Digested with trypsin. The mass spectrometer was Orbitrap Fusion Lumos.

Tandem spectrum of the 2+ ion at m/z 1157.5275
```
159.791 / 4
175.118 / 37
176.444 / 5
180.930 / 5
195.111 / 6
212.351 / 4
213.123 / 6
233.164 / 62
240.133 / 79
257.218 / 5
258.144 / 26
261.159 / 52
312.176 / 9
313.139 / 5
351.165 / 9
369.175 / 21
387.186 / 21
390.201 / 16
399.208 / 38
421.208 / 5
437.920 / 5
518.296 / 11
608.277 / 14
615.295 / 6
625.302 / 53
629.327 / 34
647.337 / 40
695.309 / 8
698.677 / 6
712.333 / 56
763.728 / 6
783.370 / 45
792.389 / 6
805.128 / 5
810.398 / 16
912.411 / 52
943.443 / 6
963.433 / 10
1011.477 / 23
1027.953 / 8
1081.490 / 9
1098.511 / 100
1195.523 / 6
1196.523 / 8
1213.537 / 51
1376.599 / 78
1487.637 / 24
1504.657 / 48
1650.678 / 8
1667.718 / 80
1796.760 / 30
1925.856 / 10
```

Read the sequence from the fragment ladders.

The neutral mass is 2313.040 Da for the 2+ precursor at m/z 1157.5275.

y series (read from the C-terminus; start 19.018, water plus a proton):
y1 175.118: +156.100 = R
y2 312.176: +137.058 = H
y3 399.208: +87.032 = S
y5 625.302: +226.094 = a gap that could be E + P
y6 712.333: +87.031 = S
y7 783.370: +71.037 = A
y8 912.411: +129.041 = E
y9 1011.477: +99.066 = V
y10 1098.511: +87.034 = S
y11 1213.537: +115.026 = D
y12 1376.599: +163.062 = Y
y13 1504.657: +128.058 = Q
y14 1667.718: +163.061 = Y
y15 1796.760: +129.042 = E
Step from the last y ion to MH+: 517.29 = an unassigned stretch

For the b series, read from the N-terminus and start from a proton (1.007):
b2 261.159: +260.152 = a gap that could be F + L/I
b3 390.201: +129.042 = E
b4 518.296: +128.095 = K
b5 647.337: +129.041 = E
b6 810.398: +163.061 = Y

Reading, N- to C-terminus: <260.152>EKEYQYDSVEAS<226.094>SHR (unresolved stretches are given as masses).

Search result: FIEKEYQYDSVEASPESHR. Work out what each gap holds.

Gap 260.152 -> FI (260.152)
Gap 226.094 -> PE (226.095)
Peptide mass: 2313.055 Da (calculated).

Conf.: secure
Identified fragments: [(175.12, "y1+"), (233.16, "a2+"), (240.13, "int. EK-H2O"), (258.14, "int. EK"), (261.16, "b2+"), (312.18, "y2+"), (369.18, "int. EKE-H2O"), (387.19, "int. EKE"), (390.20, "b3+"), (399.21, "y3+"), (421.21, "int. KEY"), (518.30, "b4+"), (608.28, "y5-NH3+"), (625.30, "y5+"), (629.33, "b5-H2O+"), (647.34, "b5+"), (695.31, "y6-NH3+"), (712.33, "y6+"), (783.37, "y7+"), (792.39, "b6-H2O+"), (810.40, "b6+"), (912.41, "y8+"), (1011.48, "y9+"), (1081.49, "y10-NH3+"), (1098.51, "y10+"), (1195.52, "y11-H2O+"), (1196.52, "y11-H2O+ isotope"), (1213.54, "y11+"), (1376.60, "y12+"), (1487.64, "y13-NH3+"), (1504.66, "y13+"), (1667.72, "y14+"), (1796.76, "y15+")]